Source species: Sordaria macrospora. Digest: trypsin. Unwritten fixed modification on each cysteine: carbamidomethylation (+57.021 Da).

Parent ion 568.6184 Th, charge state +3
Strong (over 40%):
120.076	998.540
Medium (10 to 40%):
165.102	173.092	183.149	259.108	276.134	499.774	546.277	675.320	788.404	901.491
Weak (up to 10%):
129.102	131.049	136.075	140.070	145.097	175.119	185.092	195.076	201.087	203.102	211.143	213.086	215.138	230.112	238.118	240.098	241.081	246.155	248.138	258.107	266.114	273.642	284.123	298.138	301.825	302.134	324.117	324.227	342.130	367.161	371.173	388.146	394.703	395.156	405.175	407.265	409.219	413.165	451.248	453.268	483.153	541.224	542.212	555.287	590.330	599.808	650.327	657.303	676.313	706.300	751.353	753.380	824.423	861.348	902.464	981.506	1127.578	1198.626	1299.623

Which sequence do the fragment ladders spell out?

Precursor: m/z 568.6184; charge: 3+; neutral mass: 1702.833 Da.

The y series goes from the C-terminus, and its starting value is water plus a proton (19.018):
y1 175.119: +156.101 = R
y2 246.155: +71.036 = A
y3 409.219: +163.064 = Y
y4 546.277: +137.058 = H
y5 675.320: +129.043 = E
y6 788.404: +113.084 = L/I
y7 901.491: +113.087 = L/I
y8 998.540: +97.049 = P
y9 1127.578: +129.038 = E
y10 1198.626: +71.048 = A
Difference between MH+ and the last y ion: 505.21 = an unassigned stretch

b-ion ladder, read starting at the N-terminus, from a single proton (1.007):
b2 276.134: +275.127 = possibly F + Q, or K + M(+15.99)
b3 405.175: +129.041 = E
b? 706.300: +301.125 = possibly D + W

Across the two ladders, b 405.175 to the complement of y 1198.626: 101.05 = T

From these steps alone: <gap 275.127>ETAEPLLEHYAR. Each L may be isoleucine.

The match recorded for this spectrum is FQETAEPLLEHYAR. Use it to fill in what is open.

FQ weighs 275.127, for the gap of 275.127.
Total: 1702.831 Da calculated, 1702.833 Da from the precursor.

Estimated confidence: 99%
Peak annotations:
- 998.540: y_8+
- 788.404: y_6+
- 675.320: y_5+
- 546.277: y_4+
- 499.774: y_8++
- 276.134: b_2+
- 259.108: b_2-NH3+
- 901.491: y_7+
- 183.149: internal PL-CO
- 173.092: internal TA
- 201.087: internal AE
- 1127.578: y_9+
- 409.219: y_3+
- 555.287: y_9-H2O++
- 284.123: internal ETA-H2O
- 1198.626: y_10+
- 211.143: internal PL
- 302.134: internal ETA
- 175.119: y_1+
- 246.155: y_2+
- 145.097: internal TA-CO
- 981.506: y_8-NH3+
- 453.268: internal EPLL
- 394.703: y_6++
- 599.808: y_10++
- 657.303: y_5-H2O+
- 136.075: immonium Y
- 248.138: a_2+
- 324.227: internal PLL
- 405.175: b_3+
- 258.107: internal QE
- 706.300: b_6+
- 451.248: y_7++
- 388.146: b_3-NH3+
- 298.138: internal AEP
- 590.330: internal PLLEH
- 273.642: y_4++
- 240.098: internal QE-H2O
- 230.112: internal QE-CO